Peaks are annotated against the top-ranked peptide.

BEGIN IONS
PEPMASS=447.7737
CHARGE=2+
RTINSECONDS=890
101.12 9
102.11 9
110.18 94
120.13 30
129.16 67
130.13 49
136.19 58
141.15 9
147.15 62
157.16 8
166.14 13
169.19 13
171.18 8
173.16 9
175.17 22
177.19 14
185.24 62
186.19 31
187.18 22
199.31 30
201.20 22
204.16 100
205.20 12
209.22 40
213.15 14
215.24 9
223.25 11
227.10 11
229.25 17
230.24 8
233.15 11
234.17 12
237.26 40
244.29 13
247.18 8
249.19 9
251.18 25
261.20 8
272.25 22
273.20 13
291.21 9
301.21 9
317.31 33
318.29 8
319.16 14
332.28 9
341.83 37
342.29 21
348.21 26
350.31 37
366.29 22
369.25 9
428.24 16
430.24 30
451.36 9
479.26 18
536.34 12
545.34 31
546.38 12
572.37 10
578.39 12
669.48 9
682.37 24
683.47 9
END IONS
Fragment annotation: 204.16 -> y2, 110.18 -> immonium H, 129.16 -> y1-H2O, 185.24 -> a2, 147.15 -> y1, 350.31 -> b3, 341.83 -> y6++, 317.31 -> y3, 545.34 -> y5, 682.37 -> y6, 428.24 -> y4-H2O, 213.15 -> b2, 578.39 -> b5, 546.38 -> y5 isotope, 683.47 -> y6 isotope, 332.28 -> b3-H2O
Best hit: VLHVELGK
Match probability: 0.99
Modified residues: none
Molecular formula: C41H71N11O11
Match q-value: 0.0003
Taxon: Apis mellifera
Measured neutral mass: 893.533 Da
Residues whose order the peaks leave open: V1-L2, V4-E5

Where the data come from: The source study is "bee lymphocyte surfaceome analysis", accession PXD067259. Biological source: Apis mellifera. The study maps the cell surface proteome (surfaceome) of honey bee hemocytes to catalogue proteins that mediate immune cell interactions. Hemocytes were shaved with trypsin to release surface peptides, which were analysed by shotgun proteomics alongside transcriptomics. Conditions of this sample: material: hemocytes; extract: cell-surface tryptic shaving peptides. Cleavage enzyme: trypsin. The peptide ions were fragmented by HCD; the mass spectrometer was Orbitrap Exploris 240. Fragment masses are of low resolution, good to about 0.5 m/z.